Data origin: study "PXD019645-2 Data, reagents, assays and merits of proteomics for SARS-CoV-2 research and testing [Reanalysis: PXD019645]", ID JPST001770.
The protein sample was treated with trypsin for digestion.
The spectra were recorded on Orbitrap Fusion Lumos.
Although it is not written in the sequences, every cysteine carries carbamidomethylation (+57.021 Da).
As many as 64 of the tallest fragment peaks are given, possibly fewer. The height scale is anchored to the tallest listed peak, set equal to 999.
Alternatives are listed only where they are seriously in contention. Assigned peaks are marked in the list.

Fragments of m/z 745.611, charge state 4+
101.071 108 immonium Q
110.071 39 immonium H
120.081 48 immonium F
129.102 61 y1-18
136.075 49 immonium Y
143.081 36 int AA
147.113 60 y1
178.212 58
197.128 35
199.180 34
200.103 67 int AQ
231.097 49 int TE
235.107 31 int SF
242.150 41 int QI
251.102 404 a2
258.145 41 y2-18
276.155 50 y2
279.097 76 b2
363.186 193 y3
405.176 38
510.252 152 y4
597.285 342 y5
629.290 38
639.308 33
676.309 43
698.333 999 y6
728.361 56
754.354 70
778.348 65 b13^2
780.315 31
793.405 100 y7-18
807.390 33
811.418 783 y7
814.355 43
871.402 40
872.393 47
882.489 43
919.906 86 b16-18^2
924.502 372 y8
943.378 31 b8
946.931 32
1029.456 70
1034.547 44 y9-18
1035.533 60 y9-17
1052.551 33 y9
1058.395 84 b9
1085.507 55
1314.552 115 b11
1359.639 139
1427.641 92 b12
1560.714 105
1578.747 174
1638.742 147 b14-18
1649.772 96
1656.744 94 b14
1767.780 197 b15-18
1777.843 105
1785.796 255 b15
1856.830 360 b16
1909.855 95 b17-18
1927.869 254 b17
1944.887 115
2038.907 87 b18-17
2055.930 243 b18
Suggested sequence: DYPAHTEEDKQIQTEAAQLLTSFSEK
ID confidence: very strong, 99%
Lower-ranked matches: n/a
Modified residues: none
Elemental formula: C129H199N33O48
Share of listed intensity explained: 81%
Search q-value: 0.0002
Observed mass: 2978.415 Da
Order not shown by the fragments: D1-Y2, P3-E8, K10-Q11